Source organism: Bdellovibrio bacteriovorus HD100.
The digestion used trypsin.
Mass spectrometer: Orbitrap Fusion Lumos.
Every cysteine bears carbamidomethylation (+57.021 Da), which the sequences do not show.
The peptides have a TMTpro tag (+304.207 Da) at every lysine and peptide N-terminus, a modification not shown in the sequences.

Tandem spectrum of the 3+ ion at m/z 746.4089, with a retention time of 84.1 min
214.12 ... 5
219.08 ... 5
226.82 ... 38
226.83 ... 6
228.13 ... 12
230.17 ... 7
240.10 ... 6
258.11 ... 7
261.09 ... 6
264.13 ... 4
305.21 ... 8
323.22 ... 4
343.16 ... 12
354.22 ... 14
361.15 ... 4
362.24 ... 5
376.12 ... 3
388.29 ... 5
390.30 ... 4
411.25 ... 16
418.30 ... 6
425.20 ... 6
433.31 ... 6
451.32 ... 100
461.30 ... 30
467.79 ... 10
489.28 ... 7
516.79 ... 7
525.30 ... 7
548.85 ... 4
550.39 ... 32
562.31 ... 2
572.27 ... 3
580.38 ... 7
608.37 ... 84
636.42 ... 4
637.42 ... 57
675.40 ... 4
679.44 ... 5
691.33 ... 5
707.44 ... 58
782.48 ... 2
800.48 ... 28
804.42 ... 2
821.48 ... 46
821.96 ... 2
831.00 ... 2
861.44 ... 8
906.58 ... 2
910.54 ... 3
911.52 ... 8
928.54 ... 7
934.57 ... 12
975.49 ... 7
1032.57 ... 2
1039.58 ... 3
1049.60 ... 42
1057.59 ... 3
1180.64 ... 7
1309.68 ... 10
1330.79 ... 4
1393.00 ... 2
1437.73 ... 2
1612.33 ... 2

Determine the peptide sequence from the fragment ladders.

Precursor m/z 746.4089 at 3+ works out to 2236.205 Da neutral mass.

In the y series, reading runs from the C-terminus and begins at water plus a proton (19.018):
y1 451.32: +432.30 = K(+304.21)
y2 550.39: +99.07 = V
y3 637.42: +87.03 = S
y4 800.48: +163.06 = Y
y5 928.54: +128.06 = Q
y6 1057.59: +129.05 = E
Spacing between the final y ion and MH+: 1179.62 = an unassigned stretch

The b ladder begins at 1.007 (a proton) and is read from the N-terminus:
b1 362.24: +361.23 = G with the terminal +304.21
b2 461.30: +99.06 = V
b3 608.37: +147.07 = F
b4 707.44: +99.07 = V
b5 821.48: +114.04 = N
b6 934.57: +113.09 = L/I
b7 1049.60: +115.03 = D
b8 1180.64: +131.04 = M
b9 1309.68: +129.04 = E
b10 1437.73: +128.05 = Q

This spectrum was matched to GVFVNLDMEQYSVK, which has a computed mass of 2236.206 Da. Telling L from I takes more than these masses.

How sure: 0.99
Ions assigned:
* 451.32 = y1
* 608.37 = b3
* 707.44 = b4
* 637.42 = y3
* 821.48 = b5
* 1049.60 = b7
* 550.39 = y2
* 461.30 = b2
* 800.48 = y4
* 343.16 = NLD internal
* 228.13 = NL internal
* 934.57 = b6
* 1309.68 = b9
* 911.52 = y5-NH3
* 305.21 = tag ion
* 928.54 = y5
* 1180.64 = b8
* 580.38 = a3
* 258.11 = EQ internal
* 261.09 = ME internal
* 433.31 = a2
* 240.10 = EQ-H2O internal
* 362.24 = b1
* 679.44 = a4
* 214.12 = VN internal
* 1057.59 = y6
* 376.12 = DME internal
* 1039.58 = y6-H2O
* 910.54 = y5-H2O
* 1032.57 = b7-NH3
* 782.48 = y4-H2O
* 1437.73 = b10